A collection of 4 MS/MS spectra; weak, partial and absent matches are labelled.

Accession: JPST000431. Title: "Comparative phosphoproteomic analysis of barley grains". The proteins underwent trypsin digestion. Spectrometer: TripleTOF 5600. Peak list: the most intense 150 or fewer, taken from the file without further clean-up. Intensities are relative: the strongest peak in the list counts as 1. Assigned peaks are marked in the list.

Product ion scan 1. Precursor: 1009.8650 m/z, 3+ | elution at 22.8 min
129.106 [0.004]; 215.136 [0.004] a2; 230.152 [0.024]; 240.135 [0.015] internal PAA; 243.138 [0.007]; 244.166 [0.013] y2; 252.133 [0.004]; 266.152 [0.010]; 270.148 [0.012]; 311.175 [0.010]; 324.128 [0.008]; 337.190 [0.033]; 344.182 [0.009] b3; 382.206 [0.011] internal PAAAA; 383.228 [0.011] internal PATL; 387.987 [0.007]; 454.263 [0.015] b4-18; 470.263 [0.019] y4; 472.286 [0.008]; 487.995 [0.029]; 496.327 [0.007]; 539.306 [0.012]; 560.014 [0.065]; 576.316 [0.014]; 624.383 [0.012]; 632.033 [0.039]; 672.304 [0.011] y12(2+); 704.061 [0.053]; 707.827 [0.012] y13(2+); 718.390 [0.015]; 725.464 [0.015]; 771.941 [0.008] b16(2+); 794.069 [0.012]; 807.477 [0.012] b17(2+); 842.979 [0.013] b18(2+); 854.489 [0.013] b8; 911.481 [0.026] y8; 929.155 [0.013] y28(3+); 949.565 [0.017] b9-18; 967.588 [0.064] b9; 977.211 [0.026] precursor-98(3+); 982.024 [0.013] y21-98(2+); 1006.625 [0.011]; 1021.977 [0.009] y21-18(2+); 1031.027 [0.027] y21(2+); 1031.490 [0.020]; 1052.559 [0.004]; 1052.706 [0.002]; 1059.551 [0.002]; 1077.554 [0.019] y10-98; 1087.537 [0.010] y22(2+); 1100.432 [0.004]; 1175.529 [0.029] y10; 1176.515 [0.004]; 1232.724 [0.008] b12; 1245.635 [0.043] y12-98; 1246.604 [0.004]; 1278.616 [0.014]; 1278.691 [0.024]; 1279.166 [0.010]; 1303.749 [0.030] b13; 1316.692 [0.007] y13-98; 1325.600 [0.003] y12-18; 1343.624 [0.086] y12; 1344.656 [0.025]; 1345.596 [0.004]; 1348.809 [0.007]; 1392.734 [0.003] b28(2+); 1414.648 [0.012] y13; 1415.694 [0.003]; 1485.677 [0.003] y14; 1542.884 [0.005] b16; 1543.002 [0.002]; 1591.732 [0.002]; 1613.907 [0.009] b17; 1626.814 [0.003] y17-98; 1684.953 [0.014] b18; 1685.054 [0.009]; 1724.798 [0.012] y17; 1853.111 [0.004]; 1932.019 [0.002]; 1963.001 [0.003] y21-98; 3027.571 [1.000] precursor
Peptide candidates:
  LETKPATLLPPAAPAAAAPAPS(+79.97)PESKPEPK	90%

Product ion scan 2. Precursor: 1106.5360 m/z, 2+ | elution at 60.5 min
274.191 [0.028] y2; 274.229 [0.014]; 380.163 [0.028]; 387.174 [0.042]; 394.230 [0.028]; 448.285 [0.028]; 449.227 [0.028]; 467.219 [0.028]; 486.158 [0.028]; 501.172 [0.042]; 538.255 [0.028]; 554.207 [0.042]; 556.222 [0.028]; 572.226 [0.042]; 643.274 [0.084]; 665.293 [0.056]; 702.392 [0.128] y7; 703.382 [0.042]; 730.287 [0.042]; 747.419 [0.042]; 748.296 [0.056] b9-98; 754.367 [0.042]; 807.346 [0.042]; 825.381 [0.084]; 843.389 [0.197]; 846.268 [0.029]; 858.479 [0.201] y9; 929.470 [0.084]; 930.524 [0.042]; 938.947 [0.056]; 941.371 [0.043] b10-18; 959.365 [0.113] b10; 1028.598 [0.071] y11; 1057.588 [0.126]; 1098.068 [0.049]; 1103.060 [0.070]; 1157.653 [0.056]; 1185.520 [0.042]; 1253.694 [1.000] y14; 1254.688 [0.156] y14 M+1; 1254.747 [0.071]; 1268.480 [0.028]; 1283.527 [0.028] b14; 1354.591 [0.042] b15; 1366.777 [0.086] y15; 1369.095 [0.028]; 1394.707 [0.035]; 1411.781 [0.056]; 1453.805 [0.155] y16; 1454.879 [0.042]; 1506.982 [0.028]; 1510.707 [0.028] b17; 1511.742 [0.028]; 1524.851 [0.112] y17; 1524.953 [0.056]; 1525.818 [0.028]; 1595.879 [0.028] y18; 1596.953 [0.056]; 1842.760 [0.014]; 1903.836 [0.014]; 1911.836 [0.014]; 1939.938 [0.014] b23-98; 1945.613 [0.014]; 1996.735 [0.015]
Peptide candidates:
  S(+79.97)SSTSSAASLPGAVAGVGGISNVR	35%
  SSSTS(+79.97)SAASLPGAVAGVGGISNVR	15%
  SSS(+79.97)TSSAASLPGAVAGVGGISNVR	10%
  SSSTSS(+79.97)AASLPGAVAGVGGISNVR	10%

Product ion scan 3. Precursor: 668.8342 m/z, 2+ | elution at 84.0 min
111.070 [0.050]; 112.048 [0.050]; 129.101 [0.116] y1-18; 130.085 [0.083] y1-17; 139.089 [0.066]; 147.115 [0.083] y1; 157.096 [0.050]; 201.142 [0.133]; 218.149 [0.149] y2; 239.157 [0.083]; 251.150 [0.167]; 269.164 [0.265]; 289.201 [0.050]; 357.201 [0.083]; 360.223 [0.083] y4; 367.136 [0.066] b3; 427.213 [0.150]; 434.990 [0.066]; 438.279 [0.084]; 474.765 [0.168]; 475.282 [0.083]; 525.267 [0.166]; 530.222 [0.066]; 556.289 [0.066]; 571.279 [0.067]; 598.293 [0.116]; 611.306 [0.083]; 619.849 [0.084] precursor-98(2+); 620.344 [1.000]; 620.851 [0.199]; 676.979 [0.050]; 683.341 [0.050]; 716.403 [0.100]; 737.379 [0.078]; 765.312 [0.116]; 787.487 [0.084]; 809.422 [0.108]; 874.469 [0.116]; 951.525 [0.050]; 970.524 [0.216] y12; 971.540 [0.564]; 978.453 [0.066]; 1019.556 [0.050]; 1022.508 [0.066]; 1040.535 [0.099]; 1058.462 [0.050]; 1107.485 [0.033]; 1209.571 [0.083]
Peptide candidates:
  KAS(+79.97)PSAAAAAAAAAK	90%

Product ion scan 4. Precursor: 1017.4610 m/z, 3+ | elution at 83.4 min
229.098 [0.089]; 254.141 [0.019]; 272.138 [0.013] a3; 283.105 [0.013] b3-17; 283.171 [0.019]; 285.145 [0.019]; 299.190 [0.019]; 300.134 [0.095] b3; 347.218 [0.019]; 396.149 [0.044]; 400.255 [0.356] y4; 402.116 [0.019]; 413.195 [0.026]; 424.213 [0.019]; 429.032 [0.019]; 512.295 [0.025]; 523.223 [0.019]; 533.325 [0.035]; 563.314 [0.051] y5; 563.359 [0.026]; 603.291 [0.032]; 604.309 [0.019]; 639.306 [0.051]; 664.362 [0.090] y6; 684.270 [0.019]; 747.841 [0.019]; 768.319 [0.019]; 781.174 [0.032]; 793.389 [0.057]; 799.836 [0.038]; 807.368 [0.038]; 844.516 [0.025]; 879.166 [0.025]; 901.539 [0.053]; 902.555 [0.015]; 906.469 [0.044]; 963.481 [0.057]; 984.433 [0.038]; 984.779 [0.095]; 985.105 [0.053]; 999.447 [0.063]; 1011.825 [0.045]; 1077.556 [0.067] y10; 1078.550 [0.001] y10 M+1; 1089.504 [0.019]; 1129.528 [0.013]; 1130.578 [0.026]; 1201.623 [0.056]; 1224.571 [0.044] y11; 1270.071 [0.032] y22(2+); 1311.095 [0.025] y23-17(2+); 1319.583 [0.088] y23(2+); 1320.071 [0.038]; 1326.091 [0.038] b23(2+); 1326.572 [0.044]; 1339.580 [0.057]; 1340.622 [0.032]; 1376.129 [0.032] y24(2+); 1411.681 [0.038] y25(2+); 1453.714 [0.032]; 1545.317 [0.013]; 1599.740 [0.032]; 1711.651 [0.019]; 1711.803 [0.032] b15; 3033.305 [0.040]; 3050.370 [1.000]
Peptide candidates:
  NNAIVC(+57.02)NIGHFDNEIDM(+15.99)NGLETYPGVK	90%